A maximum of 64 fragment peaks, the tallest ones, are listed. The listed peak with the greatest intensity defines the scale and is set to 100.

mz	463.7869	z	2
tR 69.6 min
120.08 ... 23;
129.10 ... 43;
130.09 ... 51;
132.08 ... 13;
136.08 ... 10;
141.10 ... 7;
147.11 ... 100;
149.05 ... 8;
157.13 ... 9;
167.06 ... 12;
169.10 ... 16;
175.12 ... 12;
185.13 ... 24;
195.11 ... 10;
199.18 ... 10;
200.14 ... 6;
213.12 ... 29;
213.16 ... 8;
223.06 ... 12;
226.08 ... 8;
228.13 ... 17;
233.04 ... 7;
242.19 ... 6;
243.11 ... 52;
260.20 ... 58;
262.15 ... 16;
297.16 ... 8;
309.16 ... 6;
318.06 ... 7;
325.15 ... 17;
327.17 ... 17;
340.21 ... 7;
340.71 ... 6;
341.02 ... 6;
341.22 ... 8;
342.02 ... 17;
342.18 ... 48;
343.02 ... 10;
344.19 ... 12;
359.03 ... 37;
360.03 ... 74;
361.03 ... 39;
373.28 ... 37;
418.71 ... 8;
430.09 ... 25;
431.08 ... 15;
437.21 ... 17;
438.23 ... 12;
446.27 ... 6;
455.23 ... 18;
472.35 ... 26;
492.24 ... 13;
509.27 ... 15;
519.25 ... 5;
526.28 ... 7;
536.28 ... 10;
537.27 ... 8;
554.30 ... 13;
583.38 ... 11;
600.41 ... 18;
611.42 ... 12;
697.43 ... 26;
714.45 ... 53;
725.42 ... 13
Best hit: [Formyl]-ALNQVILK [0.85]; else something else [0.15]
Modified residues: formylation on the N-terminus
Calculated mass: 925.5597 Da
Share of listed intensity explained: 57%
Source protein: ATP synthase CF0 subunit B (atpF, A0A6B7IIW8)
Precursor neutral mass: 925.559 Da
Residues whose order the peaks leave open: A1-L2
Peak identities:
120.08 ... 23 <unassigned>;
129.10 ... 43 <y1-H2O+>;
130.09 ... 51 <y1-NH3+>;
132.08 ... 13 <unassigned>;
136.08 ... 10 <unassigned>;
141.10 ... 7 <unassigned>;
147.11 ... 100 <y1+>;
149.05 ... 8 <unassigned>;
157.13 ... 9 <unassigned>;
167.06 ... 12 <unassigned>;
169.10 ... 16 <unassigned>;
175.12 ... 12 <unassigned>;
185.13 ... 24 <a2+>;
195.11 ... 10 <b2-H2O+>;
199.18 ... 10 <unassigned>;
200.14 ... 6 <int LN-CO>;
213.12 ... 29 <b2+>;
213.16 ... 8 <int VI>;
223.06 ... 12 <unassigned>;
226.08 ... 8 <unassigned>;
228.13 ... 17 <int LN>;
233.04 ... 7 <unassigned>;
242.19 ... 6 <y2-H2O+>;
243.11 ... 52 <int NQ>;
260.20 ... 58 <y2+>;
262.15 ... 16 <unassigned>;
297.16 ... 8 <unassigned>;
309.16 ... 6 <b3-H2O+>;
318.06 ... 7 <unassigned>;
325.15 ... 17 <unassigned>;
327.17 ... 17 <b3+>;
340.21 ... 7 <unassigned>;
340.71 ... 6 <unassigned>;
341.02 ... 6 <unassigned>;
341.22 ... 8 <int QVI>;
342.02 ... 17 <unassigned>;
342.18 ... 48 <int NQV>;
343.02 ... 10 <unassigned>;
344.19 ... 12 <unassigned>;
359.03 ... 37 <unassigned>;
360.03 ... 74 <unassigned>;
361.03 ... 39 <unassigned>;
373.28 ... 37 <y3+>;
418.71 ... 8 <unassigned>;
430.09 ... 25 <unassigned>;
431.08 ... 15 <unassigned>;
437.21 ... 17 <b4-H2O+>;
438.23 ... 12 <unassigned>;
446.27 ... 6 <unassigned>;
455.23 ... 18 <b4+>;
472.35 ... 26 <y4+>;
492.24 ... 13 <unassigned>;
509.27 ... 15 <unassigned>;
519.25 ... 5 <unassigned>;
526.28 ... 7 <unassigned>;
536.28 ... 10 <b5-H2O+>;
537.27 ... 8 <b5-NH3+>;
554.30 ... 13 <b5+>;
583.38 ... 11 <y5-NH3+>;
600.41 ... 18 <y5+>;
611.42 ... 12 <unassigned>;
697.43 ... 26 <y6-NH3+>;
714.45 ... 53 <y6+>;
725.42 ... 13 <unassigned>

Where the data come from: The study surveys histone post-translational modifications across brown algae and an outgroup to trace chromatin evolution. Histones from fertile gametophytes of several species were profiled by mass spectrometry to identify modifications, alongside ChIP-seq and RNA-seq. Sample details: organism: Undaria pinnatifida; medium: Provasoli enriched seawater; extract: acid-extracted histones, in-gel trypsin digest; method: Orbitrap Astral, data-dependent acquisition. Peptides were generated by digestion with trypsin. Tandem mass spectra were obtained by HCD.